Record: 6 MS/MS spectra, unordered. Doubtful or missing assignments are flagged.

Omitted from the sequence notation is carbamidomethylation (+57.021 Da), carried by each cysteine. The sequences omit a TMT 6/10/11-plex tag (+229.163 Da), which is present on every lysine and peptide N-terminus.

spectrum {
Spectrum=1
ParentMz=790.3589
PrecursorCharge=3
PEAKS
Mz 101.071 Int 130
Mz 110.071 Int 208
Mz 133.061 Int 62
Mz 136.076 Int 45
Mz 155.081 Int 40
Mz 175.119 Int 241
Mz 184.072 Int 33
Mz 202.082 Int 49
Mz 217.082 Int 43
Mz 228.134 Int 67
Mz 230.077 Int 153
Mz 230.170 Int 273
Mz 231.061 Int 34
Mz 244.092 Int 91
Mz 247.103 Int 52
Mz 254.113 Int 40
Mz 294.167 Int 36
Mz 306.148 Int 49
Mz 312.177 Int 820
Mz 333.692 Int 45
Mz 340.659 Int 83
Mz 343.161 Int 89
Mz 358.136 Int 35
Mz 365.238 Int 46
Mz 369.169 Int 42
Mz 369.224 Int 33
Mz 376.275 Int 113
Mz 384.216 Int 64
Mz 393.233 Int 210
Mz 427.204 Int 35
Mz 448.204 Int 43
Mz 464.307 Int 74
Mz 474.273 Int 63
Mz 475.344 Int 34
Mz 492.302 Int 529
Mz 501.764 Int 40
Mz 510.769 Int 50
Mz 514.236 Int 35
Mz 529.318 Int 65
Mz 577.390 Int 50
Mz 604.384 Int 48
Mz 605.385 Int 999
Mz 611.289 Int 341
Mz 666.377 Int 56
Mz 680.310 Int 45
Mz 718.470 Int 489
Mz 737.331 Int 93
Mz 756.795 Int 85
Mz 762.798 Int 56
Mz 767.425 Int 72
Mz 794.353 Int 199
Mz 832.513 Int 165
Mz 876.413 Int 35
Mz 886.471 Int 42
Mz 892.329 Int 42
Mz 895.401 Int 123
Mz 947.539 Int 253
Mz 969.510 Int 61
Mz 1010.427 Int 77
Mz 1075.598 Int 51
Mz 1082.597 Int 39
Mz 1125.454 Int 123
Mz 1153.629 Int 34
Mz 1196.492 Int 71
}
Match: YVLLNDQADDTGGS[Phospho]PSDHR
Confidence: 0.99
Chemical formula: C93[13C]4H151N27[15N]O39P | Mass error: +0.6 ppm | Explained intensity: 84% | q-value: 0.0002
Marked peaks: 175.119 y(1), 312.177 y(2), 427.204 y(3), 514.236 y(4), 611.289 y(5), 306.148 y(5)^2+, 892.329 y(8), 393.233 b(1), 492.302 b(2), 605.385 b(3), 718.470 b(4), 832.513 b(5), 947.539 b(6), 1075.598 b(7), 294.167 y(2)-H2O, 680.310 y(6)-H3PO4, 340.659 y(6)-H3PO4^2+, 737.331 y(7)-H3PO4, 369.169 y(7)-H3PO4^2+, 794.353 y(8)-H3PO4, 895.401 y(9)-H3PO4, 448.204 y(9)-H3PO4^2+, 1010.427 y(10)-H3PO4, 1125.454 y(11)-H3PO4, 1196.492 y(12)-H3PO4, 365.238 a(1), 464.307 a(2), 577.390 a(3), 202.082 internal-ND-CO, 217.082 internal-DT, 228.134 internal-LN, 230.077 internal-ND, 231.061 internal-DD, 244.092 internal-DQ, 343.161 internal-LND, 358.136 internal-NDQ, 101.071 Imm-Q, 110.071 Imm-H, 136.076 Imm-Y, 230.170 tag ion

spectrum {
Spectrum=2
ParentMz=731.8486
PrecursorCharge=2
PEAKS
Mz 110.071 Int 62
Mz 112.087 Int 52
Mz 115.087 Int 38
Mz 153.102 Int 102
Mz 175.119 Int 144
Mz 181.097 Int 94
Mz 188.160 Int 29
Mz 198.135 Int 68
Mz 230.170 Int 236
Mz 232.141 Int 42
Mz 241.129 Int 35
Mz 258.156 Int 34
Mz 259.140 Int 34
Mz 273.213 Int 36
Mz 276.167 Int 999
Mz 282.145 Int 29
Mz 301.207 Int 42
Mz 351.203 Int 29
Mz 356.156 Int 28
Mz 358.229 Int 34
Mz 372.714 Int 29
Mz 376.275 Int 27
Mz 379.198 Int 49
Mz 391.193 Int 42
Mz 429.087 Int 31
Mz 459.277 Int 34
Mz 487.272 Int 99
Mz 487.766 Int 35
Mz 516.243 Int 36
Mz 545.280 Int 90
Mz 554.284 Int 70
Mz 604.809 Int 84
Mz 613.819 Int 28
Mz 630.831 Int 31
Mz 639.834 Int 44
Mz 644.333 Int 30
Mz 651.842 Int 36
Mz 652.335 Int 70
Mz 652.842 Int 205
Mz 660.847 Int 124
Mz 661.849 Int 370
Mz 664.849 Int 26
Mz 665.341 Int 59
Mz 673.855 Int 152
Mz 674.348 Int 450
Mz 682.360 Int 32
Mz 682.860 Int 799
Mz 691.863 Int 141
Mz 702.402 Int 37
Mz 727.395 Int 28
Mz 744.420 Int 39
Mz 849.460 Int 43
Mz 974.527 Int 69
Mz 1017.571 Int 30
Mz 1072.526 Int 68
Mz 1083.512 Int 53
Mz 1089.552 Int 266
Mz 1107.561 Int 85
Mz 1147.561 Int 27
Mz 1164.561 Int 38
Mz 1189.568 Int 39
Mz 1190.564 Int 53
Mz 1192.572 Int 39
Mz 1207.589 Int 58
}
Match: AGETRFT[Phospho]DTR
Confidence: 0.99
Chemical formula: C55[13C]4H97N17[15N]O23P | Mass error: +0.7 ppm | Explained intensity: 49% | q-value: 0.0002
Marked peaks: 175.119 y(1), 276.167 y(2), 391.193 y(3), 301.207 b(1), 358.229 b(2), 487.272 b(3), 744.420 b(5), 372.714 b(5)^2+, 258.156 y(2)-H2O, 259.140 y(2)-NH3, 727.395 b(5)-NH3, 974.527 b(7)-H3PO4, 487.766 b(7)-H3PO4^2+, 1089.552 b(8)-H3PO4, 545.280 b(8)-H3PO4^2+, 273.213 a(1), 459.277 a(3), 682.860 prec-H3PO4^2+, 112.087 Imm-R-NH3, 230.170 tag ion

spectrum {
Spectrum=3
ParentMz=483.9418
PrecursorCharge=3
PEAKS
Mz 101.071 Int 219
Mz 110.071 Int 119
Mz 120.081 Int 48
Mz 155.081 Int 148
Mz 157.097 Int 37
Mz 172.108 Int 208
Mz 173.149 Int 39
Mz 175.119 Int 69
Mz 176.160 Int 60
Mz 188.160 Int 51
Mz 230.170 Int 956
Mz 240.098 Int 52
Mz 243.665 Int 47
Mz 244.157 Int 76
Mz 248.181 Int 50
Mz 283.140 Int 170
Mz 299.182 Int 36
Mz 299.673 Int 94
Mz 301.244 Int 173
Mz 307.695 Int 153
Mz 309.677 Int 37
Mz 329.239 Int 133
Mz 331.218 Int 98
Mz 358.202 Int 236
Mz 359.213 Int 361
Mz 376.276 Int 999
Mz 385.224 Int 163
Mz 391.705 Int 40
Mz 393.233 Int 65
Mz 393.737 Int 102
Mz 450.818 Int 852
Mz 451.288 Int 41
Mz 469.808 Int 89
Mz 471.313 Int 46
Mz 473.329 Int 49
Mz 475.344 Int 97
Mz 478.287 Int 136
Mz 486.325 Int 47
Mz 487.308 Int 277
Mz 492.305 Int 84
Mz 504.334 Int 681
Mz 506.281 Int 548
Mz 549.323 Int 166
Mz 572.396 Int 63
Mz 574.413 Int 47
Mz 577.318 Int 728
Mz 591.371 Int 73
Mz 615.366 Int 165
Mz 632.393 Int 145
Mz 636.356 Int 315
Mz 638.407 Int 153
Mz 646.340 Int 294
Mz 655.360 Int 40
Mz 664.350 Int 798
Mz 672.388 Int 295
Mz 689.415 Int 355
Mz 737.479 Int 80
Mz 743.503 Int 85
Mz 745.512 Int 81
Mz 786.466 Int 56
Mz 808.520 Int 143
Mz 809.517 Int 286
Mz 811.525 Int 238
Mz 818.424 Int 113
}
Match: EFASPGQQK
Confidence: 0.99
Chemical formula: C59[13C]8H106N14[15N]2O19 | Mass error: +0.4 ppm | Explained intensity: 67% | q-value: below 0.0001
Marked peaks: 376.276 y(1), 504.334 y(2), 632.393 y(3), 689.415 y(4), 786.466 y(5), 393.737 y(5)^2+, 359.213 b(1), 506.281 b(2), 577.318 b(3), 664.350 b(4), 818.424 b(6), 486.325 y(2)-H2O, 487.308 y(2)-NH3, 244.157 y(2)-NH3^2+, 615.366 y(3)-NH3, 672.388 y(4)-NH3, 385.224 y(5)-NH3^2+, 646.340 b(4)-H2O, 331.218 a(1), 478.287 a(2), 549.323 a(3), 636.356 a(4), 155.081 internal-PG, 283.140 internal-PGQ, 101.071 Imm-Q, 120.081 Imm-F, 230.170 tag ion

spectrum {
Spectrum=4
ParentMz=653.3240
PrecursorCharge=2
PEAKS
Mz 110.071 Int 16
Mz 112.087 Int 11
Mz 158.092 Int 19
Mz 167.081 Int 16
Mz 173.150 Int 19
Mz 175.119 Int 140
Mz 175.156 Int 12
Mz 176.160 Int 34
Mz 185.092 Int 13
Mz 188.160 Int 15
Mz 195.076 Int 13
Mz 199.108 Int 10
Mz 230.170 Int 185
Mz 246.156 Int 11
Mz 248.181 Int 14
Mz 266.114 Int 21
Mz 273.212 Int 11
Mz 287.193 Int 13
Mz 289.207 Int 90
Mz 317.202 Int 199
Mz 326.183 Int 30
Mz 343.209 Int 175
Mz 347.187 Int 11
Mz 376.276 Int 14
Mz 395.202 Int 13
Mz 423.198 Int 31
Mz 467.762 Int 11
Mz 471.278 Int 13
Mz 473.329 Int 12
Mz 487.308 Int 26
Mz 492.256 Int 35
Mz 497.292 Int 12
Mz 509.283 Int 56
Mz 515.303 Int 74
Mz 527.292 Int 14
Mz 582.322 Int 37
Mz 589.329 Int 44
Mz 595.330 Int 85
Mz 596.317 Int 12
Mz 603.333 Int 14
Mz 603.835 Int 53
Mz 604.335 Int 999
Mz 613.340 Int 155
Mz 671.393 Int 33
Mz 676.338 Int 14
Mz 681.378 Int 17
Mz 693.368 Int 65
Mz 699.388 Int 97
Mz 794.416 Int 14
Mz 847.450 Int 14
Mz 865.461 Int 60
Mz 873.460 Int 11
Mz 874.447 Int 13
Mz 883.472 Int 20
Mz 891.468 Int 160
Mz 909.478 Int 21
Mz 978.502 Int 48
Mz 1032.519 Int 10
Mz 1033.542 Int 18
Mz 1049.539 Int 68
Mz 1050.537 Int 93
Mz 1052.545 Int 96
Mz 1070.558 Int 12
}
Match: SPTPSPS[Phospho]PAR
Confidence: 0.80
Lower-ranked matches: SPTPS[Phospho]PSPAR, 0.15
Localization is not certain.
Marked peaks, assuming the first: 175.119 y(1), 246.156 y(2), 343.209 y(3), 317.202 b(1), 515.303 b(3), 699.388 b(5), 158.092 y(1)-NH3, 326.183 y(3)-NH3, 509.283 y(5)-H3PO4, 596.317 y(6)-H3PO4, 693.368 y(7)-H3PO4, 347.187 y(7)-H3PO4^2+, 794.416 y(8)-H3PO4, 891.468 y(9)-H3PO4, 497.292 b(3)-H2O, 681.378 b(5)-H2O, 865.461 b(7)-H3PO4, 1033.542 b(9)-H3PO4, 289.207 a(1), 487.308 a(3), 671.393 a(5), 604.335 prec-H3PO4^2+, 167.081 internal-PS-H2O, 185.092 internal-PS, 199.108 internal-PT, 112.087 Imm-R-NH3, 230.170 tag ion

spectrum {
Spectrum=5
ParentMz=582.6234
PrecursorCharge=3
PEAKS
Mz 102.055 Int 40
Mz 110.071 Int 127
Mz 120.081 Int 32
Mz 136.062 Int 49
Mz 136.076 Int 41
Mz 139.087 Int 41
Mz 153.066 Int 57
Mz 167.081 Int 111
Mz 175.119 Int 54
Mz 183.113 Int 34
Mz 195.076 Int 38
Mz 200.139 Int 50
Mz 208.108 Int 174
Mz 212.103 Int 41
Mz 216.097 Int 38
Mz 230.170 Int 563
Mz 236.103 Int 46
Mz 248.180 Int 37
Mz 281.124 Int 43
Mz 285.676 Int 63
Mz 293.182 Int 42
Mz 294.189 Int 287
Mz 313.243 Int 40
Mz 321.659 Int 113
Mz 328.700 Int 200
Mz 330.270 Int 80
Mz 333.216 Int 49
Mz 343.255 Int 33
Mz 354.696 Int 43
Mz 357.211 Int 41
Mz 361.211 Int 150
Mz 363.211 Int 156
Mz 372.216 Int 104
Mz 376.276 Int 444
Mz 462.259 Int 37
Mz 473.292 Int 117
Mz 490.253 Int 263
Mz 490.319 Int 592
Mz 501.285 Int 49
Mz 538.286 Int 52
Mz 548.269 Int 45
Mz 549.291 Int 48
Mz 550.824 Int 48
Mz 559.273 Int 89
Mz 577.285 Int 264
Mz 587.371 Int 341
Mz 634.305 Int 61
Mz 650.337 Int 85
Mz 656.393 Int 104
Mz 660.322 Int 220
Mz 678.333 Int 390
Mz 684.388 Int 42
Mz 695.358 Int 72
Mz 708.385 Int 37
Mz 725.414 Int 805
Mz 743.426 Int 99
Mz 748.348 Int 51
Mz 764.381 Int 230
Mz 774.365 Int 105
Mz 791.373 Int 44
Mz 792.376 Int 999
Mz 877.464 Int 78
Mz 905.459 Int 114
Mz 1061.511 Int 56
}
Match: MESTNLSS[Phospho]PNK
Confidence: 0.98
Chemical formula: C64[13C]8H123N16[15N]2O27PS | Mass error: +0.6 ppm | Explained intensity: 69% | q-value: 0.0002
Marked peaks: 376.276 y(1), 490.319 y(2), 587.371 y(3), 294.189 y(3)^2+, 361.211 b(1), 490.253 b(2), 577.285 b(3), 678.333 b(4), 792.376 b(5), 905.459 b(6), 473.292 y(2)-NH3, 285.676 y(3)-NH3^2+, 656.393 y(4)-H3PO4, 328.700 y(4)-H3PO4^2+, 743.426 y(5)-H3PO4, 372.216 y(5)-H3PO4^2+, 559.273 b(3)-H2O, 660.322 b(4)-H2O, 774.365 b(5)-H2O, 1061.511 b(8)-H3PO4, 333.216 a(1), 462.259 a(2), 549.291 a(3), 650.337 a(4), 764.381 a(5), 877.464 a(6), 212.103 internal-PN, 216.097 internal-TN, 102.055 Imm-E, 230.170 tag ion

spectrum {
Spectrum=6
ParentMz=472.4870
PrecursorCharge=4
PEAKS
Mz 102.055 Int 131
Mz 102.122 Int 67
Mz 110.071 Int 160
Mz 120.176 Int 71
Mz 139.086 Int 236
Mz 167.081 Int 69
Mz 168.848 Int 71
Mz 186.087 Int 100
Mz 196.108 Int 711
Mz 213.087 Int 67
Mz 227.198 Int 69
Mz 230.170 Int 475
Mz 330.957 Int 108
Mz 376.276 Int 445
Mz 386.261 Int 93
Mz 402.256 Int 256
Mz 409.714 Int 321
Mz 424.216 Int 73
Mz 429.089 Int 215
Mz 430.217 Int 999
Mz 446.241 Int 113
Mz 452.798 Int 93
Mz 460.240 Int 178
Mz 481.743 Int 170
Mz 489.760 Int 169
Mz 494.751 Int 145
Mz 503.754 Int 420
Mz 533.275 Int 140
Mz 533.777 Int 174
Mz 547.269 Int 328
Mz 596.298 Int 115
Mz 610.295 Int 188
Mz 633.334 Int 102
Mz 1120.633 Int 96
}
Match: RTSEDTSSGS[Phospho]PPK
Confidence: 0.90
Chemical formula: C69[13C]8H130N19[15N]2O31P | Mass error: +0.0 ppm | Explained intensity: 37% | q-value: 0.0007
Marked peaks: 376.276 y(1), 409.714 b(5)^2+, 460.240 b(6)^2+, 503.754 b(7)^2+, 547.269 b(8)^2+, 494.751 b(7)-H2O^2+, 610.295 b(10)-H3PO4^2+, 102.055 Imm-E, 230.170 tag ion

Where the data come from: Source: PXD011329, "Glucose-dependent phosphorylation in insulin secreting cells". Organism: Rattus norvegicus. RIPA lysis, TCEP reduction, iodoacetamide alkylation, methanol/chloroform precipitation, trypsin/LysC digestion, TMT10plex labelling and pooling, TiO2 phosphopeptide enrichment; nano RP-LC MS/MS on an LTQ Orbitrap Elite with C18 PepMap columns. For digestion, trypsin was used. Spectrometer: LTQ Orbitrap Elite.